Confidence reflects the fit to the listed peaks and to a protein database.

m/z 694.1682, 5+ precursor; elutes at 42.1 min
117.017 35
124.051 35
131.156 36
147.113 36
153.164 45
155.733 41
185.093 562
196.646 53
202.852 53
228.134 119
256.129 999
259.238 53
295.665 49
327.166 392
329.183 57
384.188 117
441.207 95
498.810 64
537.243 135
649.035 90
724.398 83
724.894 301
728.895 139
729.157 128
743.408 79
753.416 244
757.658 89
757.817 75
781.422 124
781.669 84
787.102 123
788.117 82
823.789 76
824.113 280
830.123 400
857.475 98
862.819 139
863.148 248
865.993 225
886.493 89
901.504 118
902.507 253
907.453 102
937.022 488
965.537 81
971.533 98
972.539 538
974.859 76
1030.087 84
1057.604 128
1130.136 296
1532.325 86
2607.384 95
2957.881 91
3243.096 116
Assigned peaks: 147.113 = y1 +K, 865.993 = y17^2, 901.504 = y18^2 +A, 937.022 = y19^2 +A, 972.539 = y20^2 +A, 1057.604 = y22^2 +GI, 753.416 = y24^3 +GS, 787.102 = y25^3 +T, 862.819 = y28^3 +VGA, 886.493 = y29^3 +A, 971.533 = y32^3 +PGT, 185.093 = b2 +(ac)-AA, 256.129 = b3 +A, 327.166 = b4 +A, 384.188 = b5 +G, 441.207 = b6 +G, 857.475 = y17-NH3^2, 537.243 = b8-H2O, 228.134 = a3, 329.183 = int GTAV, 863.148 = y28^3 M+1
Putative peptide: (ac)-AAAAGGGGPGTAVGATGSGIAAAAAGLAVYRRKDGGPATK - 90%
Molecular formula: C147H244N48O49; Monoisotopic mass: 3465.8077 Da; Error: -0.9 ppm; Intensity explained: 57%; Bond coverage: 16 of 39; Protein: SWI/SNF complex subunit SMARCC1 (SMARCC1, Q92922); Position in protein: 2-41; Order not shown by the fragments: A1-A2, P9-T11, V13-A15, G17-S18, G19-I20, A24-T39

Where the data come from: Sample origin: Homo sapiens. Digestion: trypsin. The technique used to fragment the peptides was HCD.